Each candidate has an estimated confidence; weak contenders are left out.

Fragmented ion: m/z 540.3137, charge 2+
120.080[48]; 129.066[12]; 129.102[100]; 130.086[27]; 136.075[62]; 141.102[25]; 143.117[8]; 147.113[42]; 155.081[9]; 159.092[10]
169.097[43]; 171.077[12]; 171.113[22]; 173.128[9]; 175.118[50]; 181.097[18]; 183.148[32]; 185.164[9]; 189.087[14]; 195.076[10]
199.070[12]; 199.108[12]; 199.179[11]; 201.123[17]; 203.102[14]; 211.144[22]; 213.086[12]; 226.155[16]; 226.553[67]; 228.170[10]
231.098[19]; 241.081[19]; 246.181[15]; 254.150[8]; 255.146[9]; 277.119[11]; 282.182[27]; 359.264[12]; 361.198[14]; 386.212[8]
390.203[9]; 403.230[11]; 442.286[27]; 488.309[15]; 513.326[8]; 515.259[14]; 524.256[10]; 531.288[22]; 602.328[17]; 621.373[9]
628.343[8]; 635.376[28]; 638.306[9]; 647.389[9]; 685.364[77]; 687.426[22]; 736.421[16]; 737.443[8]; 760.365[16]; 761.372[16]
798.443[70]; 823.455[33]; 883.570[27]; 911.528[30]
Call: APILGIENPR
How sure: confident
PTMs: none; Molecular formula: C48H82N14O14; Precursor error: -0.6 ppm; Share of listed intensity explained: 26%; Bond coverage: 7 of 9; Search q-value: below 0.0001; Taxon: Fervidobacterium pennivorans; Precursor neutral mass: 1078.613 Da; Termini: one end was not made by the enzyme
Identified fragments:
- 141.102: a2
- 169.097: b2
- 175.118: y1
- 255.146: y2-NH3
- 282.182: b3
- 386.212: y3
- 515.259: y4
- 628.343: y5
- 685.364: y6
- 798.443: y7
- 911.528: y8

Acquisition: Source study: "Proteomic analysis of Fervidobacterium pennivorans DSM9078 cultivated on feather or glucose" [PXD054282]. Origin (species): Fervidobacterium pennivorans DSM 9078. Proteins were extracted by bead-beating, briefly run into SDS-PAGE as a single band, alkylated and digested with trypsin. Peptides were analysed on an Orbitrap Exploris 480 in data-dependent mode and quantified by spectral counting. Sample conditions: strain: DSM 9078; genome: CP003260. Enzyme: trypsin. The experiment used Orbitrap Exploris 480 as its mass spectrometer.